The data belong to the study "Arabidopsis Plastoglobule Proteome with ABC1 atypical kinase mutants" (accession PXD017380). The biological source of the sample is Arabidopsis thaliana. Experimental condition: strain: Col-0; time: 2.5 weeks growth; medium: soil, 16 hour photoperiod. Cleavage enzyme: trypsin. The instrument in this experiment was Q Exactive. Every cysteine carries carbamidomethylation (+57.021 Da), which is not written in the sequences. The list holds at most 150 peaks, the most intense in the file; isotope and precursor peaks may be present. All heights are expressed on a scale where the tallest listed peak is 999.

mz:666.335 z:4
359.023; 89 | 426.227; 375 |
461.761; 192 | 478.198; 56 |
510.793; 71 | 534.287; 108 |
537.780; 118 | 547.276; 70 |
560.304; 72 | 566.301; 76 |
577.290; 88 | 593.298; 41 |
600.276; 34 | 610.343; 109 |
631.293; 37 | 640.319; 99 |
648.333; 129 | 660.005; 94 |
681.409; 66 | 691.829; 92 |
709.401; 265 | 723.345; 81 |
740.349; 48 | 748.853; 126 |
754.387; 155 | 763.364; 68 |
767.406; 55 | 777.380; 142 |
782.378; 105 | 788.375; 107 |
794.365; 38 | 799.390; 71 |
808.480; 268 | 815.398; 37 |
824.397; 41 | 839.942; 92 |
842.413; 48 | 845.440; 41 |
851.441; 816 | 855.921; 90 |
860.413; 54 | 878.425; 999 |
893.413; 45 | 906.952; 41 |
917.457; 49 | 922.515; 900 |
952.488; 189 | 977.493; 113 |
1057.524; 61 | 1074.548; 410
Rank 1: SLVAYHEVGH[Oxidation]AVCGTLTPGHDAVQK, 20% / SLVAYH[Oxidation]EVGHAVCGTLTPGHDAVQK, 15% / something else, 65%
Same sequence; the site is what is uncertain.
Neutral mass: 2661.311 Da
Fragment matches (top candidate): 851.441 (y8), 426.227 (y8++), 952.488 (y9), 754.387 (y7), 777.380 (y15++), 748.853 (b14++), 534.287 (b5), 788.375 (y22+++), 782.378 (b7-H2O), 640.319 (b12++), 855.921 (b16++), 560.304 (y5), 799.390 (b15++)